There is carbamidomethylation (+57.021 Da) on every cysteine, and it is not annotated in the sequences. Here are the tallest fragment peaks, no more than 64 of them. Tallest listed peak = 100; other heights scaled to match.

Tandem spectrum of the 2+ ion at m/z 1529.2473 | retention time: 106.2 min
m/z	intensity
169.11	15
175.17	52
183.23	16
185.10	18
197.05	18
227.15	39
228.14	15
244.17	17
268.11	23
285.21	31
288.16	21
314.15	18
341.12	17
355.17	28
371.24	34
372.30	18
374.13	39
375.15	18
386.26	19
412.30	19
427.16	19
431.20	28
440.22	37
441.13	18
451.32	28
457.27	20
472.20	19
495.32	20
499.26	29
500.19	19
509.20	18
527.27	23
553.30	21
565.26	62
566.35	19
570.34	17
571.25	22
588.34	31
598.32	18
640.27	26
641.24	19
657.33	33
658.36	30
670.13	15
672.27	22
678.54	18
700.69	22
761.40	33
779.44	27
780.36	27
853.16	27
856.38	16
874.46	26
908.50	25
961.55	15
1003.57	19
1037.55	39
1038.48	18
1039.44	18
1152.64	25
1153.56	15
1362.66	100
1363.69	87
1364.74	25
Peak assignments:
- 175.17: y1
- 268.11: b3-H2O
- 288.16: y2
- 440.22: b5-NH3
- 451.32: y3
- 457.27: b5
- 565.26: y4
- 566.35: y4+i
- 570.34: b6-H2O
- 571.25: b6-NH3
- 588.34: b6
- 657.33: b7-H2O
- 678.54: y5
- 779.44: y6
- 908.50: y7
- 1037.55: y8
- 1038.48: y8+i
- 1152.64: y9
- 1153.56: y9+i
- 1362.66: y11
- 1363.69: y11+i
ID: ATLGNMSPEFGSTAAIFPIDEETINYLR, probability 0.90
Monoisotopic mass: 3056.4801 Da; Precursor mass error: -0.0 ppm; Matched intensity: 43%; Neutral mass: 3056.480 Da

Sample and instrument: Sample from Mycolicibacterium smegmatis. Sample details: material: whole cells; medium: Middlebrook 7H9; time: mid-exponential phase (OD600 0.8); genotype: nagA deletion mutant. The digestion used trypsin. Instrument | Orbitrap Fusion. Fragment m/z values are accurate only to about 0.5.